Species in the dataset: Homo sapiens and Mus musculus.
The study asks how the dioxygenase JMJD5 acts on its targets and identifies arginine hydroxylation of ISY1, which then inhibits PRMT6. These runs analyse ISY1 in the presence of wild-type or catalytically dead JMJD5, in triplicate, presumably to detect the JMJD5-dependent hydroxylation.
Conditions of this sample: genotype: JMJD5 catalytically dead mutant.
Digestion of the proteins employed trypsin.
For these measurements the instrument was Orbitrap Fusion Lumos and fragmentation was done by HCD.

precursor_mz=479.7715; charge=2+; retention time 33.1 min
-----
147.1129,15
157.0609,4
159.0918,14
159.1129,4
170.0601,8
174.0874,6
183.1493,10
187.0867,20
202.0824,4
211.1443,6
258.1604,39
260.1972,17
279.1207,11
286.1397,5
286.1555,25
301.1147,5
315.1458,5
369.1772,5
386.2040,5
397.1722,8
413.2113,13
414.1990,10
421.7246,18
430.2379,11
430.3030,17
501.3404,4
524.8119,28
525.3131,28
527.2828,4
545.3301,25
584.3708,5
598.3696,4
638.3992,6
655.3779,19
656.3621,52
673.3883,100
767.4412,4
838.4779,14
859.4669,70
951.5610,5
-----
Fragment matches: y(1) at 147.1129; immonium W at 159.0918; a(2) at 258.1604; y(2) at 260.1972; internal DGI at 286.1397; b(2) at 286.1555; internal QDG at 301.1147; internal WQ at 315.1458; internal QDGI at 414.1990; y(7)-NH3++ at 421.7246; y(7)++ at 430.2379; y(4) at 430.3030; y(5) at 545.3301; y(6)-H2O at 655.3779; y(6)-NH3 at 656.3621; y(6) at 673.3883; y(7) at 859.4669
Likeliest peptide: VWQDGILK (confidence 99%)
Modifications: none | Molecular formula: C45H71N11O12 | Calculated monoisotopic mass: 957.5284 Da | Precursor mass error: +0.1 ppm | Intensity explained: 69% | Protein: 5'-3' DNA helicase ZGRF1 (ZGRF1, Q86YA3) | Species: Homo sapiens | Precursor neutral mass: 957.528 Da | Stretches of unproven order: G5-I6